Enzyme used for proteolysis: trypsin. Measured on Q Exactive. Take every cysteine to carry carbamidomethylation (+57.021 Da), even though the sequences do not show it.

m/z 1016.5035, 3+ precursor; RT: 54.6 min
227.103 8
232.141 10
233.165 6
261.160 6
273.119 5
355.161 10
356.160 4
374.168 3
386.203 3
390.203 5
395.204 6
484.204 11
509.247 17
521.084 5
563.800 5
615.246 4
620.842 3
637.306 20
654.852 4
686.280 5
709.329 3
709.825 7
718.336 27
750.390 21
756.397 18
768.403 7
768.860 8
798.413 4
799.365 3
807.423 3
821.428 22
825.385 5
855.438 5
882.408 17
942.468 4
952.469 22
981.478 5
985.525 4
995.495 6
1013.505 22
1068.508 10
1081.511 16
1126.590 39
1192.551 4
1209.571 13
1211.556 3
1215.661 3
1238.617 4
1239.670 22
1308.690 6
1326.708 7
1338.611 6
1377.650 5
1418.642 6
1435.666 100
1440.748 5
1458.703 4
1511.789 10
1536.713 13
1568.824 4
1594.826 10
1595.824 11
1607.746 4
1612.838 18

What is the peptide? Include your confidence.
LFEVAAHSSAILSNATPEQEMALQNYGR
How sure: 0.99

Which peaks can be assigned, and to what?
227.103	internal PE
232.141	y2+
233.165	a2+
261.160	b2+
273.119	internal SNA
355.161	internal PEQ
356.160	internal PEQ M+1
374.168	internal SNAT
386.203	internal LSNA
390.203	b3+
395.204	y3+
484.204	internal PEQE
509.247	y4+
563.800	b11++
615.246	internal PEQEM
637.306	y5+
654.852	b13-H2O++
686.280	internal PEQEMA
709.329	y12-H2O++
709.825	y12-NH3++
718.336	y12++
750.390	y6+
756.397	b15++
768.403	b7+
768.860	y13++
798.413	b16-NH3++
821.428	y7+
855.438	b8+
942.468	b9+
952.469	y8+
985.525	a10+
995.495	b10-H2O+
1013.505	b10+
1081.511	y9+
1126.590	b11+
1192.551	y10-NH3+
1209.571	y10+
1239.670	b12+
1308.690	b13-H2O+
1326.708	b13+
1338.611	y11+
1418.642	y12-NH3+
1435.666	y12+
1440.748	b14+
1458.703	y27-H2O++
1511.789	b15+
1536.713	y13+
1594.826	b16-H2O+
1595.824	b16-H2O+ M+1
1607.746	y14+
1612.838	b16+

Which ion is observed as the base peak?
What appears at m/z 1435.666 is y12+, namely the last 12 residues (PEQEMALQNYGR), charge 1+.

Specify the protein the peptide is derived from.
Octaprenyl diphosphate synthase (ispB, A0A6L9JTE2), residues 174 to 201.

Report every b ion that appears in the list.
b2, b3, b7, b8, b9, b10, b11, b12, b13, b14, b15 and b16.

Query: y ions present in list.
y2, y3, y4, y5, y6, y7, y8, y9, y10, y11, y12, y13 and y14.